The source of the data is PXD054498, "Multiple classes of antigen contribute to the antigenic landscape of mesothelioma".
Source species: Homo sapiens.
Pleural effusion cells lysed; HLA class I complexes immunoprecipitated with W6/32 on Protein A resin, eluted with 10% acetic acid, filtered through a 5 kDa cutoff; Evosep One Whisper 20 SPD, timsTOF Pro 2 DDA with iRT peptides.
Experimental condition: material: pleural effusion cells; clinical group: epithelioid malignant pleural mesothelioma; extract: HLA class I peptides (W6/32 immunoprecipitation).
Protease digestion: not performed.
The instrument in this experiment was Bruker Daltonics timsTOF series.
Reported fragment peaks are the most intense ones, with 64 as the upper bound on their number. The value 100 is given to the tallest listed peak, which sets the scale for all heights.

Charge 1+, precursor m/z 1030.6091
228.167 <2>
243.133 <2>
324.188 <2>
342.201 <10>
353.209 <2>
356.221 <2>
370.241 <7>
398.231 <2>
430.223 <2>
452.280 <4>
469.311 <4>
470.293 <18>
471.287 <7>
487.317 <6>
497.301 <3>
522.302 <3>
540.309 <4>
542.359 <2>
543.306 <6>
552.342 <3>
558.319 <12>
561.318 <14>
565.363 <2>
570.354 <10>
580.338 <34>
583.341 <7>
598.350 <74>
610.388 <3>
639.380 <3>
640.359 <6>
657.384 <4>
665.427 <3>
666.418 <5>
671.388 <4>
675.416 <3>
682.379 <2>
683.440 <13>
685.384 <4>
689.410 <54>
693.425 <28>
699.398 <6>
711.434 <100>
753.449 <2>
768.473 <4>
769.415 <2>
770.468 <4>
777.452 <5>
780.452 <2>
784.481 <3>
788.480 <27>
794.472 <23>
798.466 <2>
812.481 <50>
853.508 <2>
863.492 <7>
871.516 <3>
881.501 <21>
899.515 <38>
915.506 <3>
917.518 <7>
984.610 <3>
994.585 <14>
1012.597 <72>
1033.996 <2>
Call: EIVKQITSI
Probability: 0.99
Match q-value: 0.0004 | Protein: Small ribosomal subunit protein uS10 (RPS20, P60866) | Protein positions: 96-104 | Organism: Homo sapiens | Order not fixed by the main ion series: E1-I2
Assignments:
ion	m/z
internal VK	228.167
b2	243.133
b3	342.201
internal VKQ	356.221
internal KQI	370.241
internal QITS	430.223
b4-H2O	452.280
internal IVKQ	469.311
b4	470.293
internal KQIT	471.287
y5-H2O	543.306
y5	561.318
a5	570.354
b5-H2O	580.338
b5	598.350
a6	683.440
y6	689.410
b6-H2O	693.425
b6	711.434
y7-H2O	770.468
a7	784.481
y7	788.480
b7-H2O	794.472
b7	812.481
a8	871.516
b8-H2O	881.501
b8	899.515
precursor-H2O	1012.597